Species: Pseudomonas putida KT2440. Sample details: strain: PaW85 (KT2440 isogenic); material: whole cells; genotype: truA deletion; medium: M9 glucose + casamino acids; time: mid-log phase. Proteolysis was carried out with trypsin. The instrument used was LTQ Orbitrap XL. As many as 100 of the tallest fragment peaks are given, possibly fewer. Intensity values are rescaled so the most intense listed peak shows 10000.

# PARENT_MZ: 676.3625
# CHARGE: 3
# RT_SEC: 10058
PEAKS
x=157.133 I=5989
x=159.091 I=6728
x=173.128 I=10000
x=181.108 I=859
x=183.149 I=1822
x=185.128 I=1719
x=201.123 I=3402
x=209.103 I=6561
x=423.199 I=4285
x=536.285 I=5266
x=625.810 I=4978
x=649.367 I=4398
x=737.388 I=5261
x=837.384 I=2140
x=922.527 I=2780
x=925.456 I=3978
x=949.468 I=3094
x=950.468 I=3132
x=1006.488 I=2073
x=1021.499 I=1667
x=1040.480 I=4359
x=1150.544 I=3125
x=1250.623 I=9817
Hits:
  HADVILKPLDGMGGTSIFR (0.90)
Modifications: none
Molecular formula: C90H147N25O26S
Calculated mass: 2026.0670 Da
Precursor mass error: -0.6 ppm
Bond coverage: 8 of 18
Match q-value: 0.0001
Source protein: Glutathione synthetase (gshB, Q88D35)
Location: 155-173
Protein's organism: Pseudomonas putida
Observed mass: 2026.066 Da
Fragment ions: 737.388 = y7, 925.456 = y9, 1040.480 = y10, 1250.623 = y12, 625.810 = y12^2, 209.103 = b2, 423.199 = b4, 536.285 = b5, 649.367 = b6, 181.108 = a2, 173.128 = int SI-CO, 201.123 = int SI